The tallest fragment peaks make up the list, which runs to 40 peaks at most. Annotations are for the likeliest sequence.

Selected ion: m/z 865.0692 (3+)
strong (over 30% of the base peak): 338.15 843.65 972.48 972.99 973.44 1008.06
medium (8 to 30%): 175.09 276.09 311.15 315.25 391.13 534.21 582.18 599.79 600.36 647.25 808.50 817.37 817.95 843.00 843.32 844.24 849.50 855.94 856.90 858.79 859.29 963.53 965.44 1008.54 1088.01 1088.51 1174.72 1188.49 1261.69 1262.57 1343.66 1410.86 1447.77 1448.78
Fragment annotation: 972.48 is y20++ | 1008.06 is y21++ | 1261.69 is y13 | 817.37 is y17++ | 534.21 is y6 | 1447.77 is y15 | 1188.49 is y24++ | 391.13 is a4 | 1088.51 is y22++ | 859.29 is parent-H2O+++ | 963.53 is y20-H2O++ | 276.09 is y2 or b3 | 1448.78 is y15 isotope | 1174.72 is y12 | 849.50 is y9 | 1262.57 is y13 isotope | 647.25 is y7 | 843.32 is b8-H2O | 808.50 is y17-H2O++ | 1343.66 is y14-NH3
Proposed peptides: {"MSGE[+14.0157]C[+57.0215]APNVSVSVSTSHTTISGGGSR[+14.0157]": "less likely, 35%"}
Observed mass: 2592.186 Da

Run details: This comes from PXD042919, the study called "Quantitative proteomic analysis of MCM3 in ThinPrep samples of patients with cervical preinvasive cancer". Sampled organism(s): Homo sapiens. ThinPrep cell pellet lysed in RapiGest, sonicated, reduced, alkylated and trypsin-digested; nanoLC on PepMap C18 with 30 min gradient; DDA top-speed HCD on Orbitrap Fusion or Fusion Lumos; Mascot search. Recorded for this sample: material: cervical cytology cells (ThinPrep liquid-based sample); method: Orbitrap Fusion, DDA. The peptides come from proteins digested with trypsin. The fragment scans are low resolution (about ±0.5 m/z).